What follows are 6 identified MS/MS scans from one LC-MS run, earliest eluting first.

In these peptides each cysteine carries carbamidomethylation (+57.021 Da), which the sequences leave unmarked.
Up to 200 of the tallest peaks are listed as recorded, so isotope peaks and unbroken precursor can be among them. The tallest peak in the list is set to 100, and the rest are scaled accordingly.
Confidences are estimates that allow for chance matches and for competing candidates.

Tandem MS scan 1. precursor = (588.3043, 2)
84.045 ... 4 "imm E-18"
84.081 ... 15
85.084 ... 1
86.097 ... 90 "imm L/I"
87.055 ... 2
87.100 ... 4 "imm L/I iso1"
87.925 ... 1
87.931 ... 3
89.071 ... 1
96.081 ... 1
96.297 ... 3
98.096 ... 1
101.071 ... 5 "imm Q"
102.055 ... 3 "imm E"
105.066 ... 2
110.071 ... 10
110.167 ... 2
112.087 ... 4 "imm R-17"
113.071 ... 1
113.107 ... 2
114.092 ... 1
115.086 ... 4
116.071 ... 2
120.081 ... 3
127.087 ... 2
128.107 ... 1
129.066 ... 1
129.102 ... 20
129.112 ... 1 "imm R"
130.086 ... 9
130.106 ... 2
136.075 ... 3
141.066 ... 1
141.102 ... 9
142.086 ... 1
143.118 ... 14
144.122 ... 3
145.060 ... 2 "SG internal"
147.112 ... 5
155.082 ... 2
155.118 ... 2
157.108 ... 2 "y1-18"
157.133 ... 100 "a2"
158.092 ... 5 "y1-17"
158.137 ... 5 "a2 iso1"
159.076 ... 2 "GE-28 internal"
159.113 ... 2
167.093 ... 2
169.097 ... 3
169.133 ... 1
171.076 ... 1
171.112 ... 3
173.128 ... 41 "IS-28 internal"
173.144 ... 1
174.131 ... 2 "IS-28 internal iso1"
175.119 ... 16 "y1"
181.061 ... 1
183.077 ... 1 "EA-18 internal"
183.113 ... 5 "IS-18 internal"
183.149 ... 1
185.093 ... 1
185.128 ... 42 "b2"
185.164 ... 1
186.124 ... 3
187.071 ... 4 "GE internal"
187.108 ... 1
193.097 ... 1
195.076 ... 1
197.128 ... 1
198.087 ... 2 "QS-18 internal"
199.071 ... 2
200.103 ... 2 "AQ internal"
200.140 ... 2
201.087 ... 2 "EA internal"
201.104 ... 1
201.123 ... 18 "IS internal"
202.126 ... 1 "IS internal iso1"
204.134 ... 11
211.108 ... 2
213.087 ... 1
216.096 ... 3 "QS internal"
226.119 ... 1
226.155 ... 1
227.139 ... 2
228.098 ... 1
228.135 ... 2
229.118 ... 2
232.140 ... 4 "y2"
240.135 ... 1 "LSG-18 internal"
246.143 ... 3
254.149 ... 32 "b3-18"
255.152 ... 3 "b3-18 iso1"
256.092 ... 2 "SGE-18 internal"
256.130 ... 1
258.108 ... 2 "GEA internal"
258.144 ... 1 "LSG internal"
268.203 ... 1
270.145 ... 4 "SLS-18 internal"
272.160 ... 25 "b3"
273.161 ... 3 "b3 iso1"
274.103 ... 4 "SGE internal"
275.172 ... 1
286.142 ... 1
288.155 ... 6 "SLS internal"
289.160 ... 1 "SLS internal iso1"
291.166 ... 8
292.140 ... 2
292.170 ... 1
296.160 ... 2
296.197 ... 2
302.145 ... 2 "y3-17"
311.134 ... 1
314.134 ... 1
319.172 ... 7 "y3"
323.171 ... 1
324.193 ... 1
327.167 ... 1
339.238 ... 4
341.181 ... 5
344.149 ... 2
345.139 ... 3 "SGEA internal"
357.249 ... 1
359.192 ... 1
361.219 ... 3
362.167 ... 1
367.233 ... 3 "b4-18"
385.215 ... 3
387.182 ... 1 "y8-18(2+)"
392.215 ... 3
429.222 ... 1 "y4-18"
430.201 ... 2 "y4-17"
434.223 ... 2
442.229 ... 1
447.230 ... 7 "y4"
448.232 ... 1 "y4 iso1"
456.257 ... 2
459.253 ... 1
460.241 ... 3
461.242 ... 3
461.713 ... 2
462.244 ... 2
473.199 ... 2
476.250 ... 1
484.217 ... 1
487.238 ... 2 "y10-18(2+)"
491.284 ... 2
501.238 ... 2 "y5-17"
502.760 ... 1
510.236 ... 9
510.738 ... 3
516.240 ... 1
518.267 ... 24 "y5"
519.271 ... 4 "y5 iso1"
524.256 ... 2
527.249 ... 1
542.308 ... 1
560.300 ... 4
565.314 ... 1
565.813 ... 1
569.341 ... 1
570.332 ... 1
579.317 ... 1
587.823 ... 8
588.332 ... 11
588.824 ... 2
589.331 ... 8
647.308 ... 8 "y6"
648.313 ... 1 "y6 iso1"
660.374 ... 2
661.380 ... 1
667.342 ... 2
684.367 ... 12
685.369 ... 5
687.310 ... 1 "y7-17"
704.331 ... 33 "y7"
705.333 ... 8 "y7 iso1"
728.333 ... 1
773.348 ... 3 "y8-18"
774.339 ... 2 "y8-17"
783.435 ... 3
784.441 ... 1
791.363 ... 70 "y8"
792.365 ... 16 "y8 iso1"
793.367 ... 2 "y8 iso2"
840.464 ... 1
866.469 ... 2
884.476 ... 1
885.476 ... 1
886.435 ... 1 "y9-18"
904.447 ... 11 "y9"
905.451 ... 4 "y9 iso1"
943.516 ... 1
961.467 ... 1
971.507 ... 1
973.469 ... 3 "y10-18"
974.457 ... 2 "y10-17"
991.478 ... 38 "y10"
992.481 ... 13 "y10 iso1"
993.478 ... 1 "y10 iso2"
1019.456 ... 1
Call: AISLSGEAQSGR
Probability correct: 99%
Share of listed intensity explained: 68%
Species: Escherichia coli
Measured neutral mass: 1174.594 Da

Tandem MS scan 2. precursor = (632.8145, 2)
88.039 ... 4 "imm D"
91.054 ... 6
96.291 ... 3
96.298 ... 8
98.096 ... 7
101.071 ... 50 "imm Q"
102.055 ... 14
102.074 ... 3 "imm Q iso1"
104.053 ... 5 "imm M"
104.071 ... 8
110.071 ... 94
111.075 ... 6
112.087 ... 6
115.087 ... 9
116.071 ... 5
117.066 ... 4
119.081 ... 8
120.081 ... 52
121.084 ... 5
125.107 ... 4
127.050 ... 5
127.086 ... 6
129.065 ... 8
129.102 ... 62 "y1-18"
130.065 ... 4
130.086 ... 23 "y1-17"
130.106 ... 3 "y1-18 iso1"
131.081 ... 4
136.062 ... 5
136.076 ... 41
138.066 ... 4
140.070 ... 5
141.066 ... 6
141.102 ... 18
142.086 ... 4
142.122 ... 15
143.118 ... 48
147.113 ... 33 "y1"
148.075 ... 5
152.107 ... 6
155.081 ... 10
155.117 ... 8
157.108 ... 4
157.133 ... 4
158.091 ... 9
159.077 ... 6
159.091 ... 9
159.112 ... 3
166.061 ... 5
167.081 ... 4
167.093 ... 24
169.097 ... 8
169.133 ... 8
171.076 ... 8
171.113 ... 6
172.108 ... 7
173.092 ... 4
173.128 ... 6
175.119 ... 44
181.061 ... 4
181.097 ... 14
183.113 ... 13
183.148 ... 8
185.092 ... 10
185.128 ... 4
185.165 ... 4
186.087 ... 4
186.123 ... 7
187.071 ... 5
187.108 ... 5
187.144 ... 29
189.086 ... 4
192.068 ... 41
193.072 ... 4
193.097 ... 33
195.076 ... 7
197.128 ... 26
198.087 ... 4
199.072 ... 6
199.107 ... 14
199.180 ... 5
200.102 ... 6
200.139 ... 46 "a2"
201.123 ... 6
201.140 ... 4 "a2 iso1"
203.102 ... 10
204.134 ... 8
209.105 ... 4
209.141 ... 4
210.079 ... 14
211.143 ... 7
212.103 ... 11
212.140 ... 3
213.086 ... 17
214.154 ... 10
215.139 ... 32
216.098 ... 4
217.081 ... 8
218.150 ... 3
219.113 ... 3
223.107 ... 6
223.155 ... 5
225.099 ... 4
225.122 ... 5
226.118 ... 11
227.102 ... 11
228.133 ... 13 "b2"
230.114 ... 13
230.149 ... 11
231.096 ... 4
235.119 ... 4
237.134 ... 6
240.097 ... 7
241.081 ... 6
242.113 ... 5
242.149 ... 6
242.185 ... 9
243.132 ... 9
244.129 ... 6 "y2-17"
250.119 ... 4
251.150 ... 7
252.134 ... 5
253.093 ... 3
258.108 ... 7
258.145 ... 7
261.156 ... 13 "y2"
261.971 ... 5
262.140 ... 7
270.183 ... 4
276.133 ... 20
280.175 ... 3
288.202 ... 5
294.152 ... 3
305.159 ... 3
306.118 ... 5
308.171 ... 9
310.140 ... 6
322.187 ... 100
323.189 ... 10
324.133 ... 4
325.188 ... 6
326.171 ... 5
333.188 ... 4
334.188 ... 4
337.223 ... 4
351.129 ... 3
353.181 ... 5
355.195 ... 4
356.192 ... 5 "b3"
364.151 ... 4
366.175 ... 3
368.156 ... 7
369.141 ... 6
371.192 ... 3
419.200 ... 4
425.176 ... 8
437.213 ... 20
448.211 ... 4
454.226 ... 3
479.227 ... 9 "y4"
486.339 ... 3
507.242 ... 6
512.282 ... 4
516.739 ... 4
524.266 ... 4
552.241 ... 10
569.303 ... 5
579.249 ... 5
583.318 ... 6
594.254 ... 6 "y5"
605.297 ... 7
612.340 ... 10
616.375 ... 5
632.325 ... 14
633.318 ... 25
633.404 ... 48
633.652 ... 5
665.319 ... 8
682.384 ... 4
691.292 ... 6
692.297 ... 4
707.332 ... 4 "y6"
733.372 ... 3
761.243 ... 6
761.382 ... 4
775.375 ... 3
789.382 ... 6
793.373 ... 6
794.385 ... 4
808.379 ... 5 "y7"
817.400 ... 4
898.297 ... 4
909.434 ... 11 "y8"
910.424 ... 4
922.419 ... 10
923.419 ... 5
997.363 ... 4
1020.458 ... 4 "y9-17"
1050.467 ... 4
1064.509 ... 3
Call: NLQTTLDSMNK
Probability correct: 90%
Share of listed intensity explained: 15%
Species: Escherichia coli
Measured neutral mass: 1263.614 Da

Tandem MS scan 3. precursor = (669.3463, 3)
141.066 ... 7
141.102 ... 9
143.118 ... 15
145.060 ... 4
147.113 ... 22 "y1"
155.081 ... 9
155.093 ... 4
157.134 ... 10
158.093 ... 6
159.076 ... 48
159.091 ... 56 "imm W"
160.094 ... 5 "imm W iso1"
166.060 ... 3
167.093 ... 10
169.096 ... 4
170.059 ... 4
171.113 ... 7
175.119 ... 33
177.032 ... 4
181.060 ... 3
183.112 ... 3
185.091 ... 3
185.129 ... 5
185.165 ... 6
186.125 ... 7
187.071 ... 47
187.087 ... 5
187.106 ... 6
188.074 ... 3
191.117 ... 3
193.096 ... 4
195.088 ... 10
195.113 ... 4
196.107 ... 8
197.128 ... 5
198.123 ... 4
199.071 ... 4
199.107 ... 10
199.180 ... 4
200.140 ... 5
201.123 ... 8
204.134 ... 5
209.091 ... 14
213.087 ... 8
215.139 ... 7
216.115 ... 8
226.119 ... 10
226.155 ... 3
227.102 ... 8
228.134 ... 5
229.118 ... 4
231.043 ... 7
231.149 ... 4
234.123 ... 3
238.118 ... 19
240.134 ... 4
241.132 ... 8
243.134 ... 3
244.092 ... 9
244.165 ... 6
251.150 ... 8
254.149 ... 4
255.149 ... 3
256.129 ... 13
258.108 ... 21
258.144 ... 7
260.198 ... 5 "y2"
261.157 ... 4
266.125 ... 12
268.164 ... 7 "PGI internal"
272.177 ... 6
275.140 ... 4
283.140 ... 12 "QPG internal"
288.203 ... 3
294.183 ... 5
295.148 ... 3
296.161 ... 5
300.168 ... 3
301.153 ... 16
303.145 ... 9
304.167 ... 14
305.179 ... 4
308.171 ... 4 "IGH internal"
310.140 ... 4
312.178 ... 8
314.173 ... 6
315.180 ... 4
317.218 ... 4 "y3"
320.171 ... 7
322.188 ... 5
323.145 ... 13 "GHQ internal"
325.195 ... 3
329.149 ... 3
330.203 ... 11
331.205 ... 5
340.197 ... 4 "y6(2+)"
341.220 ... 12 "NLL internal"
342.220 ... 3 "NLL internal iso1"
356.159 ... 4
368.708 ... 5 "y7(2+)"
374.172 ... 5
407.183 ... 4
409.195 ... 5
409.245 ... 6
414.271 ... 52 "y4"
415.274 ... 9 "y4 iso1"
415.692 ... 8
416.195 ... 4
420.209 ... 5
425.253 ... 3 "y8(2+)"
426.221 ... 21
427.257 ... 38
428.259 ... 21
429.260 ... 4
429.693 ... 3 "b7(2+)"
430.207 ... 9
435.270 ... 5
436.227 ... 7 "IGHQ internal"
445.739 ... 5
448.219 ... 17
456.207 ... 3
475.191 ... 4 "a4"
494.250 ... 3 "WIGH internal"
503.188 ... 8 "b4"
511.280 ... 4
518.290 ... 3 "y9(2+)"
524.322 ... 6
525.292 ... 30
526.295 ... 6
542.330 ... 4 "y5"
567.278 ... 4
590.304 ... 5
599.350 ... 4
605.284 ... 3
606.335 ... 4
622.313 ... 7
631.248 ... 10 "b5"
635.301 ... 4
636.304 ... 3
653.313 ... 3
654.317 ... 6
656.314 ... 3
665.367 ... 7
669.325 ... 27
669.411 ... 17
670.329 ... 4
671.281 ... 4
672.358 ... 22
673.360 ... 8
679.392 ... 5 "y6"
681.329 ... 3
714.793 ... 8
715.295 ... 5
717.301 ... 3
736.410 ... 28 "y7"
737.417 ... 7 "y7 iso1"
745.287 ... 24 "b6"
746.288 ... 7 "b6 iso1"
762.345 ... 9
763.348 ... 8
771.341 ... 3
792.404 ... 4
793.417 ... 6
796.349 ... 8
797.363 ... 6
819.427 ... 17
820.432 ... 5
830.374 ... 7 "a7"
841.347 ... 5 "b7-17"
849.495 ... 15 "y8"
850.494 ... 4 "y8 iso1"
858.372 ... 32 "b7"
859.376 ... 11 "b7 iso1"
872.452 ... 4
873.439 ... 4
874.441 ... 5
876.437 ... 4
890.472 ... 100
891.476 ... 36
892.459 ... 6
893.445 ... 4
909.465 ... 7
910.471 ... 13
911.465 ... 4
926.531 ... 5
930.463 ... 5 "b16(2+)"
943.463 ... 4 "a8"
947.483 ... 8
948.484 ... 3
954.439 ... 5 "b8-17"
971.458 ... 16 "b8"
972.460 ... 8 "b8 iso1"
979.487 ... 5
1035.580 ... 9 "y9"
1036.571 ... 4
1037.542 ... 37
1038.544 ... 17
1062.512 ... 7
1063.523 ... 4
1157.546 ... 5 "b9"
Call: DSYHQNLLWIGHQPGIK
Probability correct: 99%
Share of listed intensity explained: 25%
Measured neutral mass: 2005.017 Da

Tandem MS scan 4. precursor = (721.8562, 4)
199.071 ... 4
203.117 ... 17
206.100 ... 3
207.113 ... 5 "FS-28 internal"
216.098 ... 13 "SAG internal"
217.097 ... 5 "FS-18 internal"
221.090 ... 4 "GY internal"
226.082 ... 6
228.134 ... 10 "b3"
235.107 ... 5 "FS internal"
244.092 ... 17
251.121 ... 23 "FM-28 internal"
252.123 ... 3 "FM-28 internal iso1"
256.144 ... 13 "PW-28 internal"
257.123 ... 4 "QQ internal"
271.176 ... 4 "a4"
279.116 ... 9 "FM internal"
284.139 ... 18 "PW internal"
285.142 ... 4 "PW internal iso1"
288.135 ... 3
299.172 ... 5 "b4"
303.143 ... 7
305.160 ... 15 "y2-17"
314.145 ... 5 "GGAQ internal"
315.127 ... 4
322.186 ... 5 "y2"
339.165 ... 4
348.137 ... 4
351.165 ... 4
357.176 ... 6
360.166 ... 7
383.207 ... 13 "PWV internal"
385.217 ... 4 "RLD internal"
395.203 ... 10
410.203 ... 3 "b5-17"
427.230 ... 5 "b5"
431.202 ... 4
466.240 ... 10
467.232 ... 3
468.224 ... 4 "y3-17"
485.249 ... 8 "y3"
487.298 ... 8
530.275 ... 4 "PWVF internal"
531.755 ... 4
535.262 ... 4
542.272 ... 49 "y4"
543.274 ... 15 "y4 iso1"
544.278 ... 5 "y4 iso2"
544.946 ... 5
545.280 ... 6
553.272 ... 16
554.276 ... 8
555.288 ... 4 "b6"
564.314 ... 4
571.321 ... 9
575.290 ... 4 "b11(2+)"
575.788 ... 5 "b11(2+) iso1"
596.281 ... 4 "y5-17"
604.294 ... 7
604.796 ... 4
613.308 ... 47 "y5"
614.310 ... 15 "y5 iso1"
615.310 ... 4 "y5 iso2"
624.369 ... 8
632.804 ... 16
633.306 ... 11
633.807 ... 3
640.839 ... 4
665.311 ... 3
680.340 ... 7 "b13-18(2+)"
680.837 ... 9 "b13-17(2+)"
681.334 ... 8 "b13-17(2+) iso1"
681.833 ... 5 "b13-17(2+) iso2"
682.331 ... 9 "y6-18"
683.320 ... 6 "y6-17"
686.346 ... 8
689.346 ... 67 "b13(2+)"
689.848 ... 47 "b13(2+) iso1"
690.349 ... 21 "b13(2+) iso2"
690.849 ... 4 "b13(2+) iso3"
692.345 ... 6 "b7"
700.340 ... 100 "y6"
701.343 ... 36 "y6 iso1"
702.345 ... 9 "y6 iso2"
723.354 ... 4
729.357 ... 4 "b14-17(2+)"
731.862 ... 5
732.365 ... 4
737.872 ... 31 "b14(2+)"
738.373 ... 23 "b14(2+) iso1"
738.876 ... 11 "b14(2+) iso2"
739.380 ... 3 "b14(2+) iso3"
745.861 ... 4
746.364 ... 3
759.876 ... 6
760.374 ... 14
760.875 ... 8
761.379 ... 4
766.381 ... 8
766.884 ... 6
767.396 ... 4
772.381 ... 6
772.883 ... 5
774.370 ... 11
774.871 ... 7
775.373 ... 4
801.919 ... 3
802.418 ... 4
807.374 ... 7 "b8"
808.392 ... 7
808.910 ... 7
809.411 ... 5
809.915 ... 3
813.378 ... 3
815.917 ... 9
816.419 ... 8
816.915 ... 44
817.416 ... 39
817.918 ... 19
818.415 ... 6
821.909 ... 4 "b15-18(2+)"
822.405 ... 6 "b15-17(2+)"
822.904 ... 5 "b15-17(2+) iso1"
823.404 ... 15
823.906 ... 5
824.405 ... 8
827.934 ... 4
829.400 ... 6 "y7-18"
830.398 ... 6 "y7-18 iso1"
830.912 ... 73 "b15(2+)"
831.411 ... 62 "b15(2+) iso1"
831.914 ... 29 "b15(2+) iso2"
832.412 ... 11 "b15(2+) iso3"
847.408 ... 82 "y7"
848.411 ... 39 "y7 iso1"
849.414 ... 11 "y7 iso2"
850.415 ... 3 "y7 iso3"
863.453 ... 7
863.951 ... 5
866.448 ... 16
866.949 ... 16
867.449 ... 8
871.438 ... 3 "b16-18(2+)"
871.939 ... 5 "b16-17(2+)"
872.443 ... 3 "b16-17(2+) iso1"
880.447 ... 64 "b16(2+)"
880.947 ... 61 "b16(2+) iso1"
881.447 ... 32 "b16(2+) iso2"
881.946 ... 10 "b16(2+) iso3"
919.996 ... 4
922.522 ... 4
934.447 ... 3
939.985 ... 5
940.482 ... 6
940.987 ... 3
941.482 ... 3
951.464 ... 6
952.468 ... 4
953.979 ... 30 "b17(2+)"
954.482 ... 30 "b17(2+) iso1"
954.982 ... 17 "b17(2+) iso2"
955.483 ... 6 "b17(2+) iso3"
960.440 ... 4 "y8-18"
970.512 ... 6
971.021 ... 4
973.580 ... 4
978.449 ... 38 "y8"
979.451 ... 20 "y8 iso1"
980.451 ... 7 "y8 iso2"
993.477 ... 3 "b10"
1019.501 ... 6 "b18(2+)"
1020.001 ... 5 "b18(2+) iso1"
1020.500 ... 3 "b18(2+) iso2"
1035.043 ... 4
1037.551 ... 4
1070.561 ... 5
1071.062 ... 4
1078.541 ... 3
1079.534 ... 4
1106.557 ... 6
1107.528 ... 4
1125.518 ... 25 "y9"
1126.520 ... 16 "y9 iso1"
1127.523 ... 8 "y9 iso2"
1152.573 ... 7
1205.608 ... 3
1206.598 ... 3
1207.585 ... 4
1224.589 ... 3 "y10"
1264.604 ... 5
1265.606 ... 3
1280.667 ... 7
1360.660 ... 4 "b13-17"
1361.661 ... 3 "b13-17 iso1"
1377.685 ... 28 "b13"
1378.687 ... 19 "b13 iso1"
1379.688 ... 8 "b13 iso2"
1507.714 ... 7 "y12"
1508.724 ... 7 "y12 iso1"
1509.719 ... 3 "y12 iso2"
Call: LGGAQQHDSVRLDPWVFMFSAGYRF
Probability correct: 98%
Share of listed intensity explained: 69%
Species: Escherichia coli
Measured neutral mass: 2883.396 Da

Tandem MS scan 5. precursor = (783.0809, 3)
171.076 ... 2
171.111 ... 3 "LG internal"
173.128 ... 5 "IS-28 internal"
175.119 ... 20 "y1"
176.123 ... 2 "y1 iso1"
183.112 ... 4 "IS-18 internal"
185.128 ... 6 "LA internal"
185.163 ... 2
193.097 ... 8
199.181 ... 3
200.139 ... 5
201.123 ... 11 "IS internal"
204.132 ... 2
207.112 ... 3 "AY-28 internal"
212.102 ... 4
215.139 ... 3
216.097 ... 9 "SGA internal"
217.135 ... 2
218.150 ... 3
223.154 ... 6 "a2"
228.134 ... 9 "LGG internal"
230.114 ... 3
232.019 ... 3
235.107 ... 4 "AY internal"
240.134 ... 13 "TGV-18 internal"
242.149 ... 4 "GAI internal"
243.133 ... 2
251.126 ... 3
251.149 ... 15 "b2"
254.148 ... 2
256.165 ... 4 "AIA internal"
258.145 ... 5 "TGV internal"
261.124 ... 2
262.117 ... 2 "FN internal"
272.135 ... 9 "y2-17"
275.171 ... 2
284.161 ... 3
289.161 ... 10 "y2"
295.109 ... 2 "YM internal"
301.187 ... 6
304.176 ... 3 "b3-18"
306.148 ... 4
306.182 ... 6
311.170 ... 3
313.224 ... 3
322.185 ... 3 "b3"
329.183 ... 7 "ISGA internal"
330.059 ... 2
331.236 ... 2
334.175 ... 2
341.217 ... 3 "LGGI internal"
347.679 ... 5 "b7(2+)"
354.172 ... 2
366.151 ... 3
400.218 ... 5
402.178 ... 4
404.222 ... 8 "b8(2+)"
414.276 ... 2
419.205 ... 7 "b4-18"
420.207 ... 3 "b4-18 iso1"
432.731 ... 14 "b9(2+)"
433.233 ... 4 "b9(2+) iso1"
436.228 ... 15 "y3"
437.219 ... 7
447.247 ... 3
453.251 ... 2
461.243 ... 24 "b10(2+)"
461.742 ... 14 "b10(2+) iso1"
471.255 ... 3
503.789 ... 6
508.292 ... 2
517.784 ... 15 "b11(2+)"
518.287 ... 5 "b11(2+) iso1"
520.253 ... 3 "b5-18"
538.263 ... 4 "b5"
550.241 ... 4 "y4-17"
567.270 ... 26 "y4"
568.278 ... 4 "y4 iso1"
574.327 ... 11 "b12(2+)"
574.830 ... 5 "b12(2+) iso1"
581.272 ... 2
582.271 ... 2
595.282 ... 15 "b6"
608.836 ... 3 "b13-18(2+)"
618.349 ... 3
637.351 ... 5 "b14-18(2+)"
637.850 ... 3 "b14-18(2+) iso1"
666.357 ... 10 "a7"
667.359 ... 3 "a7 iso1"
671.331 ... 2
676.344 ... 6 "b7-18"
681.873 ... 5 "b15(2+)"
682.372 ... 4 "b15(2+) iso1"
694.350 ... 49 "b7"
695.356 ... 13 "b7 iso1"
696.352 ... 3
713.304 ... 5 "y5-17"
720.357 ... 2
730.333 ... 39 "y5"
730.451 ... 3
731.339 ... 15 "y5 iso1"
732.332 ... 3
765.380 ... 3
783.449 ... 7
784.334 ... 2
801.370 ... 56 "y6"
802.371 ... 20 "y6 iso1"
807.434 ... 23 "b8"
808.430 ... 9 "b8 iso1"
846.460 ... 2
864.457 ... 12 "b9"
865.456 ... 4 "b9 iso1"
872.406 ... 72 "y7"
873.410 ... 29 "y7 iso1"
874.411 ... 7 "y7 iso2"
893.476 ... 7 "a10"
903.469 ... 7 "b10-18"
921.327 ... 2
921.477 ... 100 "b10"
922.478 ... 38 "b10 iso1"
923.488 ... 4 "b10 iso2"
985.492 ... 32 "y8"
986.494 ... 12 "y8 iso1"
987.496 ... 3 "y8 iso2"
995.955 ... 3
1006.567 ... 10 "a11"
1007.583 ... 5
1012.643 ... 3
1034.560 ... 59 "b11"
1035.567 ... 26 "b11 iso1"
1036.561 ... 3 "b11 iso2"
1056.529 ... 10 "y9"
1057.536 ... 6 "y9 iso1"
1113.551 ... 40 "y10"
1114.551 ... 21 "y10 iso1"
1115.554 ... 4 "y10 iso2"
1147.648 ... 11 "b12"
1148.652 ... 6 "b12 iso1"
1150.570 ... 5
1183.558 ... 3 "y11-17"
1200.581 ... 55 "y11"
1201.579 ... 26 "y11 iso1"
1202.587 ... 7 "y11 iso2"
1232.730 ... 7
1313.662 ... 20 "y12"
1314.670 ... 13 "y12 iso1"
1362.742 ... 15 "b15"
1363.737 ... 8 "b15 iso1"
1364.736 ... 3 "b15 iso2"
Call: HLADTGVLGGIISGAIAAYMFNR
Probability correct: 99%
Share of listed intensity explained: 87%
Species: Escherichia coli
Measured neutral mass: 2346.221 Da

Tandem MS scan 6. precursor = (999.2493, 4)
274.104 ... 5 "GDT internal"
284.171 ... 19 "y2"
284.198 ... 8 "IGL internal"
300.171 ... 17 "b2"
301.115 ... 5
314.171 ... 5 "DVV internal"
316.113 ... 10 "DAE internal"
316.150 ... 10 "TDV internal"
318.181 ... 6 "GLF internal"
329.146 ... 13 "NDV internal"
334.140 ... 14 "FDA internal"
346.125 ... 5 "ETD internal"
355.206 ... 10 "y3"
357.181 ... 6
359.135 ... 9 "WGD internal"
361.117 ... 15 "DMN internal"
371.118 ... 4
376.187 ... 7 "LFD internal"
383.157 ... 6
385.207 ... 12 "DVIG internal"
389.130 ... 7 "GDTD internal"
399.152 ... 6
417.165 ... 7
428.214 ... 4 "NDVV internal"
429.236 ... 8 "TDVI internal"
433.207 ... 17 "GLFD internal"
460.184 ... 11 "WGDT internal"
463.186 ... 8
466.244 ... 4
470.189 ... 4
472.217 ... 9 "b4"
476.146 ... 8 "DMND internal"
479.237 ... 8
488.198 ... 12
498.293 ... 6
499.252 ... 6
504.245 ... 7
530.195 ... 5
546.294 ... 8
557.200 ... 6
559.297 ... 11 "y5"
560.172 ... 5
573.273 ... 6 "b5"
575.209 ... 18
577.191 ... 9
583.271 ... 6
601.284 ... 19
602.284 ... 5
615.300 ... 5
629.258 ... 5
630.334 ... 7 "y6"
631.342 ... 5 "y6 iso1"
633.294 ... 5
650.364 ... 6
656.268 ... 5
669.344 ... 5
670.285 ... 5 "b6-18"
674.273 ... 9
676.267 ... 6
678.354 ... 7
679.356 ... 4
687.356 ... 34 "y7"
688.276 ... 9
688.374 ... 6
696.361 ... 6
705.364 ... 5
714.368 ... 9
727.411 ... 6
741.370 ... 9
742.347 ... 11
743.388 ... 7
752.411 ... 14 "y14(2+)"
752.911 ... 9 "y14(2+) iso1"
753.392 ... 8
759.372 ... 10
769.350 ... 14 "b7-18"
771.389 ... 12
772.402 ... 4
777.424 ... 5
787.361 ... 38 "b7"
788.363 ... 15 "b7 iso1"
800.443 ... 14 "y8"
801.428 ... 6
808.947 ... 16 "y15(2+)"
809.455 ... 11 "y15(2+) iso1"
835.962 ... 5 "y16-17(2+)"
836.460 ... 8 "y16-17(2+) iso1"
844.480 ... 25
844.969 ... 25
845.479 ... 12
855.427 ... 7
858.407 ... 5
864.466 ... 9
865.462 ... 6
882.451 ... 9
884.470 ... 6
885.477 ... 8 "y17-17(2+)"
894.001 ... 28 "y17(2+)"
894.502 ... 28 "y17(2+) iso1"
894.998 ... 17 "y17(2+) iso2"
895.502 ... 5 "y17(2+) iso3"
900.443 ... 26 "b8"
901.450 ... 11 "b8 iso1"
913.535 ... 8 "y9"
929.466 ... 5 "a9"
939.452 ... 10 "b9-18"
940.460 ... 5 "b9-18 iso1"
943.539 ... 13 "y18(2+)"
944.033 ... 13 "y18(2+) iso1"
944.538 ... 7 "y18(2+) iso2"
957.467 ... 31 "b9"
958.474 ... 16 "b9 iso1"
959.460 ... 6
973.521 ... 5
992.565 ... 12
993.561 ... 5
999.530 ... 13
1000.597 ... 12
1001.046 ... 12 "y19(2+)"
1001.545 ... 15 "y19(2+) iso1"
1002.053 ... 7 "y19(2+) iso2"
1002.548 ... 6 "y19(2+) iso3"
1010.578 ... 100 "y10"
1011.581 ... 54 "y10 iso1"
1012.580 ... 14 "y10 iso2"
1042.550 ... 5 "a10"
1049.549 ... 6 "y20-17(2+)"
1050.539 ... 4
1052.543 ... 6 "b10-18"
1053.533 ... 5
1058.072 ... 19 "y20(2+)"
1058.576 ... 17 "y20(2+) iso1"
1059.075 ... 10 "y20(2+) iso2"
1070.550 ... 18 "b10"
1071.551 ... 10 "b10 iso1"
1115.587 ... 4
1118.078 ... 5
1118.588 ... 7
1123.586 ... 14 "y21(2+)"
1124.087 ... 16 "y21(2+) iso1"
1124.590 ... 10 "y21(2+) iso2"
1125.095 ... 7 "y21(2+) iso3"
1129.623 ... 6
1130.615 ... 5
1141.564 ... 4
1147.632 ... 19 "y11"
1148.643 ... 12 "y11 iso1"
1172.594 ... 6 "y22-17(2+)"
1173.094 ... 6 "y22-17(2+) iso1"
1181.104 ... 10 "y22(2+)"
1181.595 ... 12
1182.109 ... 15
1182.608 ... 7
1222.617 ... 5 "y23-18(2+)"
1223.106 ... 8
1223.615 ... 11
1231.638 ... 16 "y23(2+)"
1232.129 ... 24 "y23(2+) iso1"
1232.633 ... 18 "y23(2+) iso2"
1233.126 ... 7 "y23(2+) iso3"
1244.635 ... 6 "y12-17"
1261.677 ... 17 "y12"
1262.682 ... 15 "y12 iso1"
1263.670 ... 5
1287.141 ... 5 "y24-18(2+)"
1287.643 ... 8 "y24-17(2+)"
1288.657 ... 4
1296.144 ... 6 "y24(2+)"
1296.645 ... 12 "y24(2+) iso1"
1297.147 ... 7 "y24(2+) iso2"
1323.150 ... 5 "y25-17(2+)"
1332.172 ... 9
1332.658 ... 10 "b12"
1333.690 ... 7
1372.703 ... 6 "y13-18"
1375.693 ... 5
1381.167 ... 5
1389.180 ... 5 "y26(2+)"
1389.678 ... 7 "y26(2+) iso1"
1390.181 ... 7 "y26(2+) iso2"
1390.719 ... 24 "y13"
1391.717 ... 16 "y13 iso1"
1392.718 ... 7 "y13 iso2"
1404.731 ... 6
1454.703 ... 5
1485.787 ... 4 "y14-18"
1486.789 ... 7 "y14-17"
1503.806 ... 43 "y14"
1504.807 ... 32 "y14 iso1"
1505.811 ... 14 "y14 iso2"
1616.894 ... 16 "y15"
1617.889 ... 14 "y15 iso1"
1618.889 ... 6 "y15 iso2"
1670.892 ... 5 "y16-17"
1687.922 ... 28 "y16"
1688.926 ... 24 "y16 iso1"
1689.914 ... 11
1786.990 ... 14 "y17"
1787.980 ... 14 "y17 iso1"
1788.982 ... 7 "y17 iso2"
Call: LWGDTDVIGLFDAETDMNDVVAILENHPLLGAGFAHK
Probability correct: 99%
Share of listed intensity explained: 70%
Species: Escherichia coli
Measured neutral mass: 3992.968 Da

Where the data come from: Origin (species): Escherichia coli. The protein sample was treated with trypsin for digestion. Mass spectrometer Q Exactive, fragmentation HCD.